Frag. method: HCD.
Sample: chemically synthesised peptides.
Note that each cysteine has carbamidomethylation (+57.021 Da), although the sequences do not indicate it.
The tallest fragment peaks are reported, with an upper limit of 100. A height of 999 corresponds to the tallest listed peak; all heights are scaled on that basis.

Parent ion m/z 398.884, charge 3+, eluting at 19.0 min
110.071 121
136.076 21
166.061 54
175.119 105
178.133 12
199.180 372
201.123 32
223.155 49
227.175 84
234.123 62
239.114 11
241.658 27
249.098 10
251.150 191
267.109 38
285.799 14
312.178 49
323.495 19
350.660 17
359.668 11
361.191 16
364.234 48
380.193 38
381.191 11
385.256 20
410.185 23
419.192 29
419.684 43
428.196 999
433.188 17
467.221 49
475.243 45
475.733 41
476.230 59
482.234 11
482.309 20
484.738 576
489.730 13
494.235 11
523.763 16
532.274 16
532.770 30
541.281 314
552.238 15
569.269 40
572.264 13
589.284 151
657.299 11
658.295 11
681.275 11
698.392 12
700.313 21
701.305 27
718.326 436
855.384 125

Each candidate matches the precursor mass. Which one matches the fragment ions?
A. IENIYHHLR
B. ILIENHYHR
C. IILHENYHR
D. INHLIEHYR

IILHENYHR, choice C.

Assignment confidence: near certain, 99%
Fragment matches: 110.071 is H immonium, 136.076 is Y immonium, 175.119 is y1, 199.180 is a2, 223.155 is internal LH-28, 227.175 is b2, 239.114 is internal HE-28, 249.098 is internal HE-18, 251.150 is internal LH, 267.109 is internal HE, 285.799 is y6^3, 312.178 is y2, 323.495 is y7^3, 350.660 is y5-18^2, 359.668 is y5^2, 361.191 is y8^3, 364.234 is internal ILH, 380.193 is internal LHE, 419.192 is y6-18^2, 419.684 is y6-17^2, 428.196 is y6^2, 475.243 is y3, 475.733 is y7-18^2, 476.230 is y7-17^2, 484.738 is y7^2, 494.235 is internal LHEN, 532.274 is y8-18^2, 532.770 is y8-17^2, 541.281 is y8^2, 589.284 is y4, 700.313 is y5-18, 701.305 is y5-17, 718.326 is y5, 855.384 is y6